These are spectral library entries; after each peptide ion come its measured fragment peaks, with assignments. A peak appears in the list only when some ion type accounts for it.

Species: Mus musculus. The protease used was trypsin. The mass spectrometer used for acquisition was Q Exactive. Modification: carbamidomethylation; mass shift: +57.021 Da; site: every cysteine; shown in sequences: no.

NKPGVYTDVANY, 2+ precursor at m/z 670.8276
```text
136.076   100 immonium Y
182.081   23 y1
225.134   5 b2-H2O
226.118   25 b2-NH3
243.145   13 b2
254.149   22 int(PGV)
278.113   2 y2-H2O
279.097   22 y2-NH3
286.139   2 int(DVA)
296.124   12 y2
316.150   4 int(TDV)
362.134   4 int(YTD-H2O)
380.144   8 int(YTD)
382.244   4 int(KPGV)
387.187   3 int(TDVA)
397.218   1 b4
417.213   10 int(PGVY)
438.217   4 b8²⁺
468.293   1 a5
479.214   4 int(VYTD)
479.261   6 b5-NH3
496.287   8 b5
518.259   4 int(PGVYT)
633.286   35 int(PGVYTD)
659.350   4 b6
858.399   3 b8-NH3
875.424   24 b8
974.492   7 b9
1045.528   4 b10
```
How sure: very strong